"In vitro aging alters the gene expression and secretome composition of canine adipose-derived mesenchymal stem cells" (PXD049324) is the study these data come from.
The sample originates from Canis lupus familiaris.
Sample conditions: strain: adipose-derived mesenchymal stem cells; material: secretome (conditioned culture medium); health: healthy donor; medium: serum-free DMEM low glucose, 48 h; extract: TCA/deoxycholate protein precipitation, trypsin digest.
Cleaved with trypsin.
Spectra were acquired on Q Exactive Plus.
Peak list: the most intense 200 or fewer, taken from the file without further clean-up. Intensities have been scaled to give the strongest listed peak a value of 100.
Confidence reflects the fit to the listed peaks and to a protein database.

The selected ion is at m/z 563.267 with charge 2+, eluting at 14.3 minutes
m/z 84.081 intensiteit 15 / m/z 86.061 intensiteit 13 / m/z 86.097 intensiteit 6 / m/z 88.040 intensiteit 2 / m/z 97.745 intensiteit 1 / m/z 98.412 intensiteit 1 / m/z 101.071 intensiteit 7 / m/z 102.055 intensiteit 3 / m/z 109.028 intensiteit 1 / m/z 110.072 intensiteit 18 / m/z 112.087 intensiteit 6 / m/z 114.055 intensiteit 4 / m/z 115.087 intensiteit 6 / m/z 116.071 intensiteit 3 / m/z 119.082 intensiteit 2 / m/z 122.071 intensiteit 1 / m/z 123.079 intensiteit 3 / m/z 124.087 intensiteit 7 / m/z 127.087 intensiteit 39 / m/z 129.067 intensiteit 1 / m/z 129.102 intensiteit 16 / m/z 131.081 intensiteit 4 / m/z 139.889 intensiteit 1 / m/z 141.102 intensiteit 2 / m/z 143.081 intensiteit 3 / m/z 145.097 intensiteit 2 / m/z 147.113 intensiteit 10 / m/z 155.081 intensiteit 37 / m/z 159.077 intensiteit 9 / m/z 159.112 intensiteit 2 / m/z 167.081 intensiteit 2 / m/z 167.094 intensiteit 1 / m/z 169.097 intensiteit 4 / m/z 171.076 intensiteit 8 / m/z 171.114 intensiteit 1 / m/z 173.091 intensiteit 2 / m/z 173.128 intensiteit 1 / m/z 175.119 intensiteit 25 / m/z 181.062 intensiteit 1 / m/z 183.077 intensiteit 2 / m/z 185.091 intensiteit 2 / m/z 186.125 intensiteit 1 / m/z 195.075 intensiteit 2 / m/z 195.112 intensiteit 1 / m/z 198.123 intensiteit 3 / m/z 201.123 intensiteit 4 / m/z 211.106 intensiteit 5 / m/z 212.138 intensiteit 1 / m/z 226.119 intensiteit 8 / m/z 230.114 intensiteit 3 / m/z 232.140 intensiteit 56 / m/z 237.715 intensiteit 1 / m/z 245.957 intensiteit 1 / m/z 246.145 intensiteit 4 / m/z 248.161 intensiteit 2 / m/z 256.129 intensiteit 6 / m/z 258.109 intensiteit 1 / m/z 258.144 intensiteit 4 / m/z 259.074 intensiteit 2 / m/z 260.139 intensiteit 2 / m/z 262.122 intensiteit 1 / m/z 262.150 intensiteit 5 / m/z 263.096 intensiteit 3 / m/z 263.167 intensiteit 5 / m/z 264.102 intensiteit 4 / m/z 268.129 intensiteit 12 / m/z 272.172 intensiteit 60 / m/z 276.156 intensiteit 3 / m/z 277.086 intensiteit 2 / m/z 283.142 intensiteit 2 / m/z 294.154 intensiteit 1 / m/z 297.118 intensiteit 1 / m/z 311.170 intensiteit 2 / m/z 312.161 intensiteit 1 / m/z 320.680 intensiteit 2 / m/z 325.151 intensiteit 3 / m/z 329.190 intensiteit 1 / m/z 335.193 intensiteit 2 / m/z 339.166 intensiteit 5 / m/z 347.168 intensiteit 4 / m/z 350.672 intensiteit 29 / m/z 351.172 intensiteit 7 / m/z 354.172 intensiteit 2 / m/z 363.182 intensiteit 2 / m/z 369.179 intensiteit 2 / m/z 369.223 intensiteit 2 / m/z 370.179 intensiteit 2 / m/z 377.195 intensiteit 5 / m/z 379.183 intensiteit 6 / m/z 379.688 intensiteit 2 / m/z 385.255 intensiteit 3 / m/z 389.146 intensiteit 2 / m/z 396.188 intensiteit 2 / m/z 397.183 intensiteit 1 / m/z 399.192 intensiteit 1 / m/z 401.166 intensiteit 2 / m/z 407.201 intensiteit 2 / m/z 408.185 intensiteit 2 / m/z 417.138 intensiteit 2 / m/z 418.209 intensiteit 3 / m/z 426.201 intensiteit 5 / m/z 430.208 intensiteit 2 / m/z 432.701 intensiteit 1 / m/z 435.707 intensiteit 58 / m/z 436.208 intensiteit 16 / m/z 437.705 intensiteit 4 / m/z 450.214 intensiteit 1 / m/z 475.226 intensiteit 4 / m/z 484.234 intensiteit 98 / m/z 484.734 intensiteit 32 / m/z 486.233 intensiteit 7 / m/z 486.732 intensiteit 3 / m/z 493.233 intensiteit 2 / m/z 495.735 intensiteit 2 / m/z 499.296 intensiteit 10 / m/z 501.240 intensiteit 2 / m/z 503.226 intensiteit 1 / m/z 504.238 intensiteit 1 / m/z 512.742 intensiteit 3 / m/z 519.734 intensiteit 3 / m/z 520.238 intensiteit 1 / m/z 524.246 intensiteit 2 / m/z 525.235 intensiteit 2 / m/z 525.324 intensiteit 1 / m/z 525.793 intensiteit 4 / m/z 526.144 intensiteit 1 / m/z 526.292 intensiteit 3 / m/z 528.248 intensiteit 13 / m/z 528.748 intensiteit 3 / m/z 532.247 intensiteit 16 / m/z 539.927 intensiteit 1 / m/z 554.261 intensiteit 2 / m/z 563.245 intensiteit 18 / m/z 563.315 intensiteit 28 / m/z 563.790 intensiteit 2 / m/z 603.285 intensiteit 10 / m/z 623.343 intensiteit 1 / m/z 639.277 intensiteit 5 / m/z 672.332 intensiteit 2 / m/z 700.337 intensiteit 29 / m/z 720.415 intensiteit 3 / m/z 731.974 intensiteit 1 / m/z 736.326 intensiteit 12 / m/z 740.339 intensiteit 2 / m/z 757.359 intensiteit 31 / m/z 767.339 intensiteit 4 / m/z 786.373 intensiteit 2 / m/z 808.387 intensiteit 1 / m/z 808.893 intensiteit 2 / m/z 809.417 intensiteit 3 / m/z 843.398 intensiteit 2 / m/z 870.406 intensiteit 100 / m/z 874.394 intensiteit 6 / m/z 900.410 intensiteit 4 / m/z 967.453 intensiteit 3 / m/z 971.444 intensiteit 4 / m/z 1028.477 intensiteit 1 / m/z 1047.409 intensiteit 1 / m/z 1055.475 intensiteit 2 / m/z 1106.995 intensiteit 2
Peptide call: GPAGGGGPTSDPR [0.50]
Peaks accounted for: y(2) = 272.172 | a(2) = 127.087 | b(2) = 155.081 | y(1) = 175.119 | b(3) = 226.119 | y(11)++ = 486.233 | immonium R-NH3 = 112.087 | y(11) = 971.444 | y(10) = 900.410 | a(3) = 198.123 | y(11)++ iso1 = 486.732 | p-H2O++ = 554.261 | b(4) = 283.142 | y(9) = 843.398 | y(8) = 786.373 | immonium D = 88.040 | y(6) = 672.332 | b(6) = 397.183